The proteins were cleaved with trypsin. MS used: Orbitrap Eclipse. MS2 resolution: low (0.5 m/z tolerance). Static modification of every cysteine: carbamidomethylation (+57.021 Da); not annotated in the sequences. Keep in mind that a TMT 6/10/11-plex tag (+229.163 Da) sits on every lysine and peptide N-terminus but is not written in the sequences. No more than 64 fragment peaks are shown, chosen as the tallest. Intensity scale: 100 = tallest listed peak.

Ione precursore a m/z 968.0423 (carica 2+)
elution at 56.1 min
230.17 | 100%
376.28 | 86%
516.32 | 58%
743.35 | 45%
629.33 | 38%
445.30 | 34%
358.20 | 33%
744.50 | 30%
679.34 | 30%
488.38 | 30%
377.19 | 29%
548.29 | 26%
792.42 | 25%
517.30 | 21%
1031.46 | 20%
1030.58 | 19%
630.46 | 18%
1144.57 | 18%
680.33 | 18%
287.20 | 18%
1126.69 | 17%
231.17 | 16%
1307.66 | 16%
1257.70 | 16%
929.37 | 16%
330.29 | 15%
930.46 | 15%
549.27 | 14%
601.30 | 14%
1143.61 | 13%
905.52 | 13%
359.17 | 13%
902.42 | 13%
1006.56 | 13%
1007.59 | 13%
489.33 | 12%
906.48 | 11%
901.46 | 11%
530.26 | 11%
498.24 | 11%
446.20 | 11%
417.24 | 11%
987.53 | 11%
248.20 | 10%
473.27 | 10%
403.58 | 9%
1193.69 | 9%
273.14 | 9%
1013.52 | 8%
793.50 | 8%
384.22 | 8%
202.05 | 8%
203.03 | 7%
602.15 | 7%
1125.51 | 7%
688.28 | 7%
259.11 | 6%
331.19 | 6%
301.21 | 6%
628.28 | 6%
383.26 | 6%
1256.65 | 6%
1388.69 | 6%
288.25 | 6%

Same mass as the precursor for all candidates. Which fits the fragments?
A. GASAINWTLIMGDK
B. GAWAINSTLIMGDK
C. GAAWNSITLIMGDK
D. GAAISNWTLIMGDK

(A)
Number of matched b and y ions: 16 for A, 12 for B, 12 for C and 14 for D.

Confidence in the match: 99%
Peak annotations: 259.11 = a1, 287.20 = b1, 330.29 = a2, 358.20 = b2, 376.28 = y1, 377.19 = y1 iso1, 417.24 = a3, 445.30 = b3, 446.20 = b3 iso1, 473.27 = y2-H2O, 488.38 = a4, 498.24 = b4-H2O, 516.32 = b4, 517.30 = b4 iso1, 530.26 = y3-H2O, 548.29 = y3, 601.30 = a5, 629.33 = b5, 630.46 = b5 iso1, 679.34 = y4, 743.35 = b6, 792.42 = y5, 793.50 = y5 iso1, 901.46 = a7, 905.52 = y6, 929.37 = b7, 1006.56 = y7, 1013.52 = b8-NH3, 1030.58 = b8, 1125.51 = b9-H2O, 1126.69 = b9-NH3, 1143.61 = b9, 1256.65 = b10